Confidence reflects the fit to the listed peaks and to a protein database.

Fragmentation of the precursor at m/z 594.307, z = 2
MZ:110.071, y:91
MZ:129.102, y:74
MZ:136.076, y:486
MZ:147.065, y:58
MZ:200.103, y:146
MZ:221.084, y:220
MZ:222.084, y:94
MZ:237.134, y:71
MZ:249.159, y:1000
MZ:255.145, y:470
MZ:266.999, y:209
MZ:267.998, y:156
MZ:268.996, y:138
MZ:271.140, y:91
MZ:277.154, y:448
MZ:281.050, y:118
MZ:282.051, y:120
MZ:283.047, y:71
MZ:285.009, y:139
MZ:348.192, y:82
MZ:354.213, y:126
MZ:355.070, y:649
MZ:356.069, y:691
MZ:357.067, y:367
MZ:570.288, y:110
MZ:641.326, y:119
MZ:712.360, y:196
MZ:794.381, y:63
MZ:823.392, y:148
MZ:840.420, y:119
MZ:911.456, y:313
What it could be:
  YIAQAASQ(deam)VHV - probable
Modifications: deamidation on Q8
Chemical formula: C53H82N14O17
Calculated monoisotopic mass: 1186.5982 Da
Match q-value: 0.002
Observed mass: 1186.599 Da
Assignments:
255.15  y2
354.21  y3
570.29  y5
641.33  y6
712.36  y7
840.42  y8
911.46  y9
277.15  b2
348.19  b3
237.13  y2-H2O
823.39  y8-NH3
249.16  a2
200.10  int AQ
271.14  int AQA
110.07  imm. H
136.08  imm. Y

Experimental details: Conditions of this sample: material: biological traces on historical clothing; extract: SDS-PAGE single band, trypsin digest. Digest: trypsin. Acquired on Orbitrap Astral.